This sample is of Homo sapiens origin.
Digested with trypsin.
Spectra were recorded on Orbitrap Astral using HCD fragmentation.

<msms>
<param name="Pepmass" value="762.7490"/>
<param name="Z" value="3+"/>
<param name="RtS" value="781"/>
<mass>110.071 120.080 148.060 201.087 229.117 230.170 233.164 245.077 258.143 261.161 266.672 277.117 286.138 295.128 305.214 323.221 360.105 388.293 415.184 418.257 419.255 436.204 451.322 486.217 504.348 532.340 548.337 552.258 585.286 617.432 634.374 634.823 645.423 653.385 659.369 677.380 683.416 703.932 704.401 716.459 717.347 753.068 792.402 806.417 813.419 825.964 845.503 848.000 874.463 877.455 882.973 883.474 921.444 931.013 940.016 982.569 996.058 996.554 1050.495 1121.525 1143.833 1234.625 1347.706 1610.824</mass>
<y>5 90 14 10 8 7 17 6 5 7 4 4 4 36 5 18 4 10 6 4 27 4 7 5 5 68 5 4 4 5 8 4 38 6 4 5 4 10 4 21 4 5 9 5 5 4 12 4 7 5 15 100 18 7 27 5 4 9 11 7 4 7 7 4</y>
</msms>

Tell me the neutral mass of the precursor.
2285.225 Da = 3 × (m/z − 1.00728).

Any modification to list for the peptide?
Yes, record a TMTpro tag on the N-terminus and a TMTpro tag on K7.

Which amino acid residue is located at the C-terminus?
Residue: glutamate (E).

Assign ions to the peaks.
883.474 b10^2; 120.080 immonium F; 532.340 b2; 645.423 b3; 295.128 y2; 419.255 b1; 940.016 b11^2; 716.459 b4; 233.164 int. LF-28; 148.060 y1; 845.503 b5; 201.087 int. AE; 703.932 b7^2; 996.554 b12^2; 792.402 int. K[+304.2071]DED; 229.117 int. DL; 874.463 b10-18^2; 261.161 int. LF; 931.013 b11-18^2; 245.077 int. DE; 806.417 int. EEK[+304.2071]D; 677.380 int. EK[+304.2071]D; 617.432 a3; 548.337 int. K[+304.2071]D; 305.214 cleaved tag; 504.348 a2; 360.105 int. DED; 825.964 b9^2; 659.369 int. EK[+304.2071]D-18; 277.117 y2-18

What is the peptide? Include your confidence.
{"[+304.2071]-NLLAEEK[+304.2071]DEDLLFE": 0.99}

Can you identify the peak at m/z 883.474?
mz=883.474; ion=b10^2; description=the first 10 residues (NLLAEEKDED), charge 2+

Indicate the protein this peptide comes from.
V-type proton ATPase subunit D (ATP6V1D, Q9Y5K8), residues 234 to 247.

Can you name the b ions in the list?
b1, b2, b3, b4, b5, b7, b9, b10, b11 and b12.